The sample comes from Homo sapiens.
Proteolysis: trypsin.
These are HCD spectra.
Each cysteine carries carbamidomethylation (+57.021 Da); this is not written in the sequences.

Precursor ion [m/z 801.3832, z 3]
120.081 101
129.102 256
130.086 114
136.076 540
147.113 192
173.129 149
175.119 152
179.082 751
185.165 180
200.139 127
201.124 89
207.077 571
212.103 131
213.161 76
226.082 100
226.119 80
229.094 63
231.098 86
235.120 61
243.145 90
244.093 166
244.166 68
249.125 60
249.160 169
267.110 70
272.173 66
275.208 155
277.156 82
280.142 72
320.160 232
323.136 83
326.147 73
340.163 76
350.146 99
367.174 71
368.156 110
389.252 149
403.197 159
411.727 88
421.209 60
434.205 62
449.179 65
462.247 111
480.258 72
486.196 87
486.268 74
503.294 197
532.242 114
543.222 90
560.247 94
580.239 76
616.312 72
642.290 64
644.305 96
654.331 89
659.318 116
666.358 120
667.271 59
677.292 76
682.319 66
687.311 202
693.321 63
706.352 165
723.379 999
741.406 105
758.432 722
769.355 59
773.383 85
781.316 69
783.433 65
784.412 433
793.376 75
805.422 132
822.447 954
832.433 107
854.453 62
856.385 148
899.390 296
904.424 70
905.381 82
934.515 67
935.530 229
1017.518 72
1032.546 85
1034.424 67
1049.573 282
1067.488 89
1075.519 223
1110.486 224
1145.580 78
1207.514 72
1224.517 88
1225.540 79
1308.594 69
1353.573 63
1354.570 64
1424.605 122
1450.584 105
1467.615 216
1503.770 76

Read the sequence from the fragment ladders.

The uncharged mass of the precursor at m/z 801.3832 (3+) is 2401.128 Da.

y ladder as read from the C-terminus, with water plus a proton (19.018) as the base:
y1 147.113: +128.095 = K
y2 275.208: +128.095 = K
y3 389.252: +114.044 = N
y4 503.294: +114.042 = N
y5 666.358: +163.064 = Y
y6 723.379: +57.021 = G
y7 822.447: +99.068 = V
y8 935.530: +113.083 = L/I
y9 1049.573: +114.043 = N
y ion 1503.770: +454.197 = a gap, left open
Step from the last y ion to MH+: 898.37 = a gap, left open

b series, N-terminal residue first, counted from a proton (1.007):
b1 207.077: +206.070 = Y with the terminal +43.01
b2 320.160: +113.083 = L/I
b3 421.209: +101.049 = T
b5 687.311: +266.102 = perhaps E + H (order unknown)
b7 899.390: +212.079 = perhaps D + P (order unknown)
b9 1110.486: +211.096 = perhaps N + P (order unknown)
b11 1353.573: +243.087 = perhaps D + Q, or E + N, or G + W (order unknown)
b12 1467.615: +114.042 = N

Sequence with mass gaps: [Carbamyl]-YLT<gap 266.102><gap 212.079><gap 211.096><gap 243.087>NLVGYNNKK. Mass does not tell L from I, so L stands for either.

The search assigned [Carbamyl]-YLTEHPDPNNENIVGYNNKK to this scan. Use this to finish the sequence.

266.102 = EH (calculated 266.102)
212.079 = PD (calculated 212.080)
211.096 = PN (calculated 211.096)
243.087 = NE (calculated 243.086)
Calculated mass 2401.130 Da; observed 2401.128 Da.

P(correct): 0.99
Annotation:
147.113	y(1)
275.208	y(2)
389.252	y(3)
503.294	y(4)
666.358	y(5)
723.379	y(6)
822.447	y(7)
411.727	y(7)²⁺
935.530	y(8)
1049.573	y(9)
1503.770	y(13)
207.077	b(1)
320.160	b(2)
421.209	b(3)
687.311	b(5)
899.390	b(7)
1110.486	b(9)
1353.573	b(11)
677.292	b(11)²⁺
1467.615	b(12)
129.102	y(1)-H2O
130.086	y(1)-NH3
486.268	y(4)-NH3
706.352	y(6)-NH3
805.422	y(7)-NH3
1032.546	y(9)-NH3
403.197	b(3)-H2O
532.242	b(4)-H2O
1450.584	b(12)-NH3
179.082	a(1)
659.318	a(5)
185.165	int(IV-CO)
212.103	int(PN)
213.161	int(IV)
226.082	int(NE-H2O)
229.094	int(NN)
231.098	int(TE)
235.120	int(HP)
243.145	int(NK)
244.093	int(NE)
267.110	int(EH)
326.147	int(PNN)
350.146	int(HPD)
368.156	int(TEH)
434.205	int(VGYN)
449.179	int(GYNN)
667.271	int(PDPNNE)
682.319	int(PNNENI)
136.076	Y immonium
1354.570	b(11) M+1